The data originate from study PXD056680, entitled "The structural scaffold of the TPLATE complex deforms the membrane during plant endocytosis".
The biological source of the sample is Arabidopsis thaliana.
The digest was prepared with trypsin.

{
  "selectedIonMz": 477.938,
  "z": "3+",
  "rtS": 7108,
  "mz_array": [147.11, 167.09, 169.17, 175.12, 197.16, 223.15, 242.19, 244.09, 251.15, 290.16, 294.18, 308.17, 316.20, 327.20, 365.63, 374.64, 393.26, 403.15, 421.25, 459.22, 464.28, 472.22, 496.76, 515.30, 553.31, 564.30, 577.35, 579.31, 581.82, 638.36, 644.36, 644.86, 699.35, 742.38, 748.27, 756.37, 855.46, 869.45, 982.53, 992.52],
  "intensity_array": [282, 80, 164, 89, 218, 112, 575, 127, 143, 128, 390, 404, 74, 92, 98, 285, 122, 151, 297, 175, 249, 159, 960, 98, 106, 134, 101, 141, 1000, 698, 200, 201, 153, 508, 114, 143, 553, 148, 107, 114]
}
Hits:
#1 [+43.0058]-LIGLHLYDGLFK: 90%
Elemental formula: C69H106N16O17
Share of listed intensity explained: 69%
Cleavages seen: 10 of 11
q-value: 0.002
Observed mass: 1430.792 Da
Residues the ladder does not order: G9-L10
Assignments: {"y10^2": 581.82, "y8^2": 496.76, "y11^2": 638.36, "a2": 242.19, "y7": 855.46, "y6": 742.38, "internal GLH": 308.17, "y2": 294.18, "internal IGLH": 421.25, "y1": 147.11, "y4": 464.28, "internal LH": 251.15, "y5": 579.31, "y5^2": 290.16, "y8": 992.52, "internal LH-CO": 223.15, "y9^2": 553.31, "b5": 577.35, "b3": 327.20}